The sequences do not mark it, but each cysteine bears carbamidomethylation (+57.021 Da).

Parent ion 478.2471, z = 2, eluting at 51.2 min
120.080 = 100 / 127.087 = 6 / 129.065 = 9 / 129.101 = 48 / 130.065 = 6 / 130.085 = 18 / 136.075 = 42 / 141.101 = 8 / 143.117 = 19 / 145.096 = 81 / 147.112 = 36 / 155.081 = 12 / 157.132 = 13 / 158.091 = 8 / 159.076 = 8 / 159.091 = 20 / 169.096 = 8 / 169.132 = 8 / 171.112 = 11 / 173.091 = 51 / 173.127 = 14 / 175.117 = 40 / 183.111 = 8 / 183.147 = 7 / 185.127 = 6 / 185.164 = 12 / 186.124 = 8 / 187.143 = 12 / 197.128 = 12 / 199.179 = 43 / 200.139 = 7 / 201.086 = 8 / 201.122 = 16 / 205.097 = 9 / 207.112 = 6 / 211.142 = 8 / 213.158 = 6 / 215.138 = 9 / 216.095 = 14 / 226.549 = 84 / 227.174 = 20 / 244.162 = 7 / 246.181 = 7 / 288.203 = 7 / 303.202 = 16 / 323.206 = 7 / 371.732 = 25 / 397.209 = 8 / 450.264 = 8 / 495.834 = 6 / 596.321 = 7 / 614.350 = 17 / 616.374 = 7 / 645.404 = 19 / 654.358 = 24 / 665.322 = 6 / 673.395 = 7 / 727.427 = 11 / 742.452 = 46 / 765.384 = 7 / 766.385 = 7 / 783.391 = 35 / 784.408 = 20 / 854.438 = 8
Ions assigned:
mz,ion
147.112,y1
246.181,y2
303.202,y3
450.264,y4
654.358,y6
783.391,y7
854.438,y8
173.091,b2
129.101,y1-H2O
130.085,y1-NH3
765.384,y7-H2O
155.081,b2-H2O
145.096,a2
120.080,imm(F)
Proposed peptide: TAEGFFGVK
Confidence in the match: near certain
Competing matches: none close
Modifications: none
Chemical formula: C45H66N10O13
Calculated mass: 954.4811 Da
Mass error: -1.5 ppm
Bond coverage: 7 of 8
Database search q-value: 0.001
Observed mass: 954.480 Da
Residues whose order the peaks leave open: G4-F5

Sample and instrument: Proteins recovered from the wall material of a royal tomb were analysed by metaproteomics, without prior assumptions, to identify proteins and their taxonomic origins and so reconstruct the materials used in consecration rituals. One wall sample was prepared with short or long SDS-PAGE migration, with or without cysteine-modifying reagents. Experimental condition: material: tomb wall material. The proteins underwent trypsin digestion. The mass spectrometer was Orbitrap Exploris 480.